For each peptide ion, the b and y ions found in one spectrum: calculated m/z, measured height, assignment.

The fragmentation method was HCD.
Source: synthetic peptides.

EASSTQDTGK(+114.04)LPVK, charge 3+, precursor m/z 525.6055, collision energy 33
147.113 : 35 [y1]
201.087 : 10 [b2]
246.181 : 10 [y2]
343.234 : 100 [y3]
349.732 : 7 [y5^2]
378.242 : 6 [y6^2]
428.766 : 11 [y7^2]
456.318 : 38 [y4]
550.309 : 4 [y9^2]
600.833 : 10 [y10^2]
698.456 : 13 [y5]
755.477 : 58 [y6]
856.525 : 36 [y7]
971.552 : 64 [y8]
1099.611 : 10 [y9]

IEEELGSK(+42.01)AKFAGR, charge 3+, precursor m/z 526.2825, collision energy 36
175.119 : 10 [y1]
232.140 : 12 [y2]
243.134 : 49 [b2]
289.674 : 1 [y5^2]
303.178 : 24 [y3]
325.193 : 1 [y6^2]
372.177 : 9 [b3]
410.245 : 18 [y7^2]
450.246 : 49 [y4]
453.761 : 26 [y8^2]
482.272 : 98 [y9^2]
501.219 : 4 [b4]
538.814 : 73 [y10^2]
578.341 : 44 [y5]
603.336 : 31 [y11^2]
649.378 : 74 [y6]
667.857 : 40 [y12^2]
732.378 : 24 [y13^2]
819.484 : 27 [y7]
906.516 : 27 [y8]
963.537 : 100 [y9]
1076.621 : 28 [y10]
1205.664 : 6 [y11]

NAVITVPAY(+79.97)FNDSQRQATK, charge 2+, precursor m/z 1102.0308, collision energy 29
186.087 : 13 [b2]
285.156 : 64 [b3]
398.240 : 16 [b4]
447.256 : 3 [y4]
499.287 : 23 [b5]
598.356 : 8 [b6]
803.357 : 45 [y13^2]
818.448 : 14 [y7]
852.891 : 4 [y14^2]
903.415 : 11 [y15^2]
933.475 : 2 [y8]
959.957 : 16 [y16^2]
1009.475 : 2 [b9]
1194.586 : 3 [y10]
1605.706 : 100 [y13]
1805.822 : 10 [y15]

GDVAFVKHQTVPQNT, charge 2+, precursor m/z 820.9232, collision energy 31
234.108 : 5 [y2]
272.124 : 11 [b3]
343.161 : 9 [b4]
362.167 : 6 [y3]
459.220 : 100 [y4]
490.230 : 8 [b5]
542.283 : 2 [b10^2]
558.288 : 6 [y5]
589.298 : 8 [b6]
591.817 : 4 [b11^2]
640.343 : 2 [b12^2]
704.373 : 6 [b13^2]
761.394 : 6 [b14^2]
924.453 : 3 [y8]
982.510 : 8 [b9]
1052.548 : 5 [y9]
1083.558 : 8 [b10]
1151.617 : 3 [y10]
1182.627 : 63 [b11]
1298.685 : 2 [y11]
1407.738 : 2 [b13]

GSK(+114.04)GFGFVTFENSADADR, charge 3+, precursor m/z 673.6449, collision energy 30
175.119 : 32 [y1]
181.095 : 5 [y3^2]
290.146 : 6 [y2]
361.183 : 34 [y3]
387.199 : 11 [b3]
476.210 : 31 [y4]
498.251 : 10 [b9^2]
547.247 : 48 [y5]
591.289 : 8 [b5]
634.279 : 55 [y6]
648.310 : 7 [b6]
748.322 : 100 [y7]
795.378 : 37 [b7]
877.365 : 71 [y8]
894.447 : 30 [b8]
995.495 : 20 [b9]
1024.433 : 44 [y9]
1125.481 : 29 [y10]

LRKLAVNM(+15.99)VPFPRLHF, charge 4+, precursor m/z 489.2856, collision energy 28
166.086 : 72 [y1]
256.189 : 6 [b4^2]
270.192 : 5 [b2]
291.708 : 10 [b5^2]
303.145 : 8 [y2]
314.857 : 9 [b8^3]
335.195 : 9 [y5^2]
341.242 : 27 [b6^2]
347.879 : 2 [b9^3]
380.230 : 2 [b10^3]
398.264 : 12 [b7^2]
408.729 : 3 [y6^2]
416.229 : 1 [y3]
425.222 : 7 [y10^3]
457.256 : 100 [y7^2]
458.245 : 11 [y11^3]
471.781 : 44 [b8^2]
506.790 : 26 [y8^2]
511.371 : 10 [b4]
513.638 : 13 [b13^3]
521.315 : 68 [b9^2]
551.332 : 23 [b14^3]
569.842 : 4 [b10^2]
572.330 : 4 [y4]
580.308 : 16 [y9^2]
582.409 : 21 [b5]
597.019 : 38 [b15^3]
637.329 : 30 [y10^2]
643.376 : 3 [b11^2]
669.383 : 51 [y5]
681.477 : 14 [b6]
686.863 : 9 [y11^2]
722.382 : 4 [y12^2]
769.953 : 3 [b13^2]
795.520 : 4 [b7]
816.452 : 6 [y6]
826.495 : 10 [b14^2]
913.504 : 51 [y7]
942.555 : 2 [b8]
1012.573 : 5 [y8]
1041.624 : 2 [b9]

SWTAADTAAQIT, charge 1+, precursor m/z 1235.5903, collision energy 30
120.066 : 17 [y1]
274.119 : 54 [b2]
375.166 : 63 [b3]
446.203 : 65 [b4]
517.241 : 100 [b5]
632.267 : 54 [b6]
733.315 : 67 [b7]
804.352 : 78 [b8]
875.389 : 87 [b9]
1003.448 : 26 [b10]
1116.532 : 35 [b11]

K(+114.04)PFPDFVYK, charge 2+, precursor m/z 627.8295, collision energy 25
147.113 : 50 [y1]
310.176 : 78 [y2]
340.198 : 48 [b2]
409.245 : 12 [y3]
487.266 : 62 [b3]
506.761 : 4 [y8^2]
556.313 : 26 [y4]
699.346 : 29 [b5]
768.393 : 68 [y6]
846.414 : 18 [b6]
915.461 : 65 [y7]
945.483 : 100 [b7]
1012.514 : 67 [y8]
1108.546 : 50 [b8]

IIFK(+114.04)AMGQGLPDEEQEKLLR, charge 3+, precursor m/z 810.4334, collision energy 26
175.119 : 7 [y1]
227.175 : 32 [b2]
522.788 : 12 [y8^2]
529.382 : 9 [y4]
616.382 : 13 [b4]
628.828 : 100 [y10^2]
687.419 : 7 [b5]
713.880 : 14 [y12^2]
786.483 : 7 [y6]
806.420 : 33 [y14^2]
818.459 : 9 [b6]
871.941 : 41 [y15^2]
875.481 : 6 [b7]
907.459 : 58 [y16^2]
1028.528 : 37 [y17^2]
1044.568 : 8 [y8]
1060.561 : 9 [b9]
1102.062 : 58 [y18^2]
1158.604 : 12 [y19^2]
1159.595 : 7 [y9]
1173.645 : 14 [b10]
1256.648 : 73 [y10]

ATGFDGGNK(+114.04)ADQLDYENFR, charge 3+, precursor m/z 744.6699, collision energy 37
173.092 : 24 [b2]
175.119 : 22 [y1]
230.114 : 3 [b3]
283.140 : 2 [y4^2]
322.187 : 11 [y2]
377.182 : 1 [b4]
436.230 : 32 [y3]
492.209 : 2 [b5]
549.230 : 1 [b6]
565.273 : 28 [y4]
600.270 : 4 [y9^2]
720.295 : 2 [b8]
728.336 : 100 [y5]
813.879 : 1 [y12^2]
843.363 : 87 [y6]
956.447 : 39 [y7]
962.433 : 1 [b9]
1084.506 : 28 [y8]
1199.533 : 34 [y9]
1270.570 : 34 [y10]
1512.708 : 2 [y11]

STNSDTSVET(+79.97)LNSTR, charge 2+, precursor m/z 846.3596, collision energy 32
175.119 : 57 [y1]
189.087 : 38 [b2]
276.167 : 21 [y2]
303.130 : 19 [b3]
363.199 : 50 [y3]
390.162 : 25 [b4]
477.242 : 100 [y4]
505.189 : 22 [b5]
590.326 : 53 [y5]
900.382 : 29 [y7]
999.451 : 36 [y8]
1086.483 : 53 [y9]
1187.530 : 68 [y10]
1302.557 : 26 [y11]

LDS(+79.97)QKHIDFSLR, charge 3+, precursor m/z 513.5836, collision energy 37
175.119 : 29 [y1]
229.118 : 10 [b2]
288.203 : 6 [y2]
375.235 : 20 [y3]
375.711 : 1 [y6^2]
396.117 : 1 [b3]
444.240 : 28 [y7^2]
508.288 : 10 [y8^2]
522.303 : 80 [y4]
637.330 : 100 [y5]
750.414 : 65 [y6]
887.473 : 75 [y7]
1015.568 : 10 [y8]

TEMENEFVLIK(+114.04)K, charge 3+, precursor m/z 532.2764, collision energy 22
147.113 : 7 [y1]
231.098 : 28 [b2]
308.213 : 15 [y4^2]
357.747 : 12 [y5^2]
362.138 : 3 [b3]
389.251 : 20 [y2]
431.281 : 7 [y6^2]
502.335 : 53 [y3]
552.824 : 3 [y8^2]
605.224 : 5 [b5]
615.419 : 100 [y4]
617.346 : 4 [y9^2]
682.866 : 55 [y10^2]
714.487 : 46 [y5]
734.266 : 50 [b6]
747.387 : 4 [y11^2]
861.556 : 9 [y6]
881.335 : 35 [b7]
980.403 : 19 [b8]
1093.487 : 3 [b9]